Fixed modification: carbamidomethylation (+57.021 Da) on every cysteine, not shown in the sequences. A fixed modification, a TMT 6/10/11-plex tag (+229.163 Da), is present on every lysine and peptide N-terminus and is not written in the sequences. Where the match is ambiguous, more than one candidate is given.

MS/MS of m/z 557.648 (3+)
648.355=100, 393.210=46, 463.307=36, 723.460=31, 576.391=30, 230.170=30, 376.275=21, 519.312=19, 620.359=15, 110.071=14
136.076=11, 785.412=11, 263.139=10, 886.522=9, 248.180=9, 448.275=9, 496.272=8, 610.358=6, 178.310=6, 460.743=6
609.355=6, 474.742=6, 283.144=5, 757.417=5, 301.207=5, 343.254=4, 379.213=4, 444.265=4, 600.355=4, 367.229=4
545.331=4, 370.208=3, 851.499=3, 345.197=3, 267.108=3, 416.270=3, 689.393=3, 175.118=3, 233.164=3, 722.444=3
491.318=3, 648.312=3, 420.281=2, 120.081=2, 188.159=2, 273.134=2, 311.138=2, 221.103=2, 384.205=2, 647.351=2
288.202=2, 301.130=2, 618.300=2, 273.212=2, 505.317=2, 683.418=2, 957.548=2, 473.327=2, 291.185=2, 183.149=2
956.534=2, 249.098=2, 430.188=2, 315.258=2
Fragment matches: 110.071 is immonium H | 120.081 is immonium F | 136.076 is immonium Y | 230.170 is cleaved tag | 249.098 is internal EH-H2O | 267.108 is internal EH | 273.134 is internal HY-CO | 273.212 is a1 | 283.144 is internal YF-CO | 301.130 is internal HY | 301.207 is b1 | 311.138 is internal YF | 376.275 is y1 | 384.205 is b5-H2O++ | 393.210 is b5++ | 420.281 is a2 | 448.275 is b2 | 463.307 is y2 | 474.742 is b6++ | 491.318 is a3 | 519.312 is b3 | 576.391 is y3 | 620.359 is a4 | 648.355 is b4 | 723.460 is y4 | 757.417 is a5 | 785.412 is b5 | 886.522 is y5
Top hit: AFAEHYFLSK, 0.99
Modifications: only the fixed ones | Molecular formula: C75[13C]8H121N15[15N]2O19 | Calculated monoisotopic mass: 1669.9234 Da | Matched intensity: 77% | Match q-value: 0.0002 | Measured neutral mass: 1669.922 Da | Cleavage: one end was not made by the enzyme | Residues whose order the peaks leave open: none

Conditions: The sample was taken from Mus musculus. Sample details: material: jejunal tissue. Peptides were generated by digestion with trypsin. Spectra were acquired by HCD fragmentation; the instrument was Orbitrap Fusion Lumos.